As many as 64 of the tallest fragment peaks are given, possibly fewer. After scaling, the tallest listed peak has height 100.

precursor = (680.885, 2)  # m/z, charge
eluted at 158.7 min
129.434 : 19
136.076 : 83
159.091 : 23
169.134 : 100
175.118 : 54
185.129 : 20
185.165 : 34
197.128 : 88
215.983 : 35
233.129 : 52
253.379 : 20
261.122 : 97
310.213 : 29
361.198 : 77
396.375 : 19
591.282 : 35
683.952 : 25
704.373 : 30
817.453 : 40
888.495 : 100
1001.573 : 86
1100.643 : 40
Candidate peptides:
1. YPVIALITEWR (99%)
Mods: none; Formula: C66H101N15O16; Calculated monoisotopic mass: 1359.7551 Da; Share of listed intensity explained: 86%; Protein: CTP synthase (pyrG, B4EUF6)
Peaks accounted for:
  175.118 y1
  361.198 y2
  591.282 y4
  704.373 y5
  817.453 y6
  888.495 y7
  1001.573 y8
  1100.643 y9
  261.122 b2
  233.129 a2
  169.134 internal PV-CO
  185.129 internal IA
  197.128 internal PV
  310.213 internal PVI
  136.076 Imm-Y
  159.091 Imm-W

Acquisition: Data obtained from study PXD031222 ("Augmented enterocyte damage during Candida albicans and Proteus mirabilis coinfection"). The study's record names Candida albicans and Proteus mirabilis HI4320. Conditions of this sample: strain: HI4320; medium: KBM cell culture medium; treatment: none (unconditioned medium); time: 5 h. Protease: trypsin. These spectra were measured on Q Exactive HF.